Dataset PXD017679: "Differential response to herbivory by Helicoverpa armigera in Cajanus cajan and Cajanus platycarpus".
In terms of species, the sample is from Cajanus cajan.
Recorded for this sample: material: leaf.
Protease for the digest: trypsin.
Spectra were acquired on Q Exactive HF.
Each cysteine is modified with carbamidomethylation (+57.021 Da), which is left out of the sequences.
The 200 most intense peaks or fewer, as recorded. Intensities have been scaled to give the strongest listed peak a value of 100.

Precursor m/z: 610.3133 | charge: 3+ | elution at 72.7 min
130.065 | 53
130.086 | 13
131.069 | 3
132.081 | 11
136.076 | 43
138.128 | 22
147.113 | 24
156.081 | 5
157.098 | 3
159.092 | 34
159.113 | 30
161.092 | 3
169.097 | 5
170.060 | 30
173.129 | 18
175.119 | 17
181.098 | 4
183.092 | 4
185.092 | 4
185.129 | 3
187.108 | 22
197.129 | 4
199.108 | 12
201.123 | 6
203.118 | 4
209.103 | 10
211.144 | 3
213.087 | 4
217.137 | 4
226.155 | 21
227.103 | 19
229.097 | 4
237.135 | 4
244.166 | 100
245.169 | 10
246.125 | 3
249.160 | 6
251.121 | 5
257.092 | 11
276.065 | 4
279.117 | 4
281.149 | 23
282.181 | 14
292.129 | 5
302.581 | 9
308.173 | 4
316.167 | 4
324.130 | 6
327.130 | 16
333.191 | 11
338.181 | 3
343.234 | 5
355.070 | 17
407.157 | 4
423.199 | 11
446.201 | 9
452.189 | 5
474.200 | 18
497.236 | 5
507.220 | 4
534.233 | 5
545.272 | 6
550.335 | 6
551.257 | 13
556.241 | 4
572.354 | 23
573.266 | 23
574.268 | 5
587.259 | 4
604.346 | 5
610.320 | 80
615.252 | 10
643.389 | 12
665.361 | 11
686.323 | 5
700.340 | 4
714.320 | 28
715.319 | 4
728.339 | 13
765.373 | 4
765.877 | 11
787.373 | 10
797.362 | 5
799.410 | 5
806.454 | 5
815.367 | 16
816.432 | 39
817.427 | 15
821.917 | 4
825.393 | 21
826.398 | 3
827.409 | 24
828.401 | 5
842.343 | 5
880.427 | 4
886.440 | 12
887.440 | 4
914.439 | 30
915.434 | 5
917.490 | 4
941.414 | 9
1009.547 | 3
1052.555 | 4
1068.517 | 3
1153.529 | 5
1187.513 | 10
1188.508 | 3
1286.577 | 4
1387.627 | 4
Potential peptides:
* VSLYQDAHVPDNFVPK - very strong, 99%
Modified residues: none
Chemical formula: C84H125N21O25
Theoretical neutral mass: 1827.9155 Da
Precursor mass error: +1.4 ppm
Intensity explained: 37%
Backbone bonds with an ion: 9 of 15
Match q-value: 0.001
Neutral mass: 1827.918 Da
Annotation:
y1-NH3 130.086
Imm-Y 136.076
y1 147.113
a2 159.113
b2-H2O 169.097
b2 187.108
y2-H2O 226.155
y2 244.166
y2+i 245.169
b3-H2O 282.181
internal-AHV 308.173
internal-DAH 324.130
internal-PDN 327.130
y3 343.234
internal-YQD 407.157
internal-DAHV 423.199
internal-QDAH 452.189
internal-PDNF 474.200
internal-PDNFV 573.266
internal-PDNFV+i 574.268
y5 604.346
y13(2+) 765.373
y7 816.432
y14(2+) 821.917
a8 886.440
a8+i 887.440
b8 914.439
b8+i 915.434
y9 1052.555